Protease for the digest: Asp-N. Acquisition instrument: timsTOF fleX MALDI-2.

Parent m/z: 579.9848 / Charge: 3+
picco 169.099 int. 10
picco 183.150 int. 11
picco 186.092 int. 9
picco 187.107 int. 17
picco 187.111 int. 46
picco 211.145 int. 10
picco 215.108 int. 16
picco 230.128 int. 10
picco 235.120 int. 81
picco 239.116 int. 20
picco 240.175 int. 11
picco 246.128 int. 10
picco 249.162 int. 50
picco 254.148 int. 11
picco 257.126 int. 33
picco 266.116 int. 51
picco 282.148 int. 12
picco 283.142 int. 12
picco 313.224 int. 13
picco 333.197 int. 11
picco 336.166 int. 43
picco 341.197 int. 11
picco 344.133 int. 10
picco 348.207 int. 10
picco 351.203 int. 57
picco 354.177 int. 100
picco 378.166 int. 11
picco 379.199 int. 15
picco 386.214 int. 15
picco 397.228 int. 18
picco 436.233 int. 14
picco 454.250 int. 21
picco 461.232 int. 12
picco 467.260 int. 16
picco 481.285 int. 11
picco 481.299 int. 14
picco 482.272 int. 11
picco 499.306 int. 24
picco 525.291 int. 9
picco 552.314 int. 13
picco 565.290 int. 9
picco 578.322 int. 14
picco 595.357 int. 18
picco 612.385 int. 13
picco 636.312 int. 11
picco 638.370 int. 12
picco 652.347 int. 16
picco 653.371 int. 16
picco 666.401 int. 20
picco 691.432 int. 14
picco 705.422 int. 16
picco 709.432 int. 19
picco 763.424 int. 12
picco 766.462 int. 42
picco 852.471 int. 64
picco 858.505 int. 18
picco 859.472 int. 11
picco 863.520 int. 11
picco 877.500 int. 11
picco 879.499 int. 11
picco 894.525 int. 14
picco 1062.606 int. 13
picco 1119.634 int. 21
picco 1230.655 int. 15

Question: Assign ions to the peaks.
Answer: 187.11 = a2 | 239.12 = y2-H2O | 257.13 = y2 | 283.14 = internal-QGP | 313.22 = internal-AKI | 336.17 = y3-H2O | 354.18 = y3 | 378.17 = b3 | 467.26 = y4 | 499.31 = internal-IWAK | 578.32 = y5-NH3 | 595.36 = y5 | 666.40 = y6 | 852.47 = y7 | 1062.61 = y9 | 1119.63 = y10 | 1230.66 = y11-NH3

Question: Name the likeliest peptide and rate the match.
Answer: DVYLQGPIWAKIPHT (prob. 99%)